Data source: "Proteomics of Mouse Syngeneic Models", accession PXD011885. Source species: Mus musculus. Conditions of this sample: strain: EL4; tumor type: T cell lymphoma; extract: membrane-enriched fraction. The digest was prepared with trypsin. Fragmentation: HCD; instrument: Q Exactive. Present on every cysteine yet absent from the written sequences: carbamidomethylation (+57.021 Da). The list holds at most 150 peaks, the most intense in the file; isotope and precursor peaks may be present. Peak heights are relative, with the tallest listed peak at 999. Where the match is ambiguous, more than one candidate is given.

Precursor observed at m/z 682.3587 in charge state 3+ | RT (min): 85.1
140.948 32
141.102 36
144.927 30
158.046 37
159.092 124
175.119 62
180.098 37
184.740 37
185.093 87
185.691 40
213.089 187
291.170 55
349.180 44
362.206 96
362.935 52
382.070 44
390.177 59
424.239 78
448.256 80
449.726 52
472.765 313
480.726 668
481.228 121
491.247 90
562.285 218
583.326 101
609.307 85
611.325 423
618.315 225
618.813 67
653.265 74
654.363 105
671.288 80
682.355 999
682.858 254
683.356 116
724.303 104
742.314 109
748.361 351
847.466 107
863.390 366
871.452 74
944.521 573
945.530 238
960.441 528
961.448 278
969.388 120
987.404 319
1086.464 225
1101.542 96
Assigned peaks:
175.119 y1
424.239 y7++
472.765 y8++
682.355 precursor+++
847.466 y7
871.452 b8
944.521 y8
945.530 y8 isotope
1101.542 b10
Top candidate: VREVMQGATEPPSVFLER
Estimated probability: 60%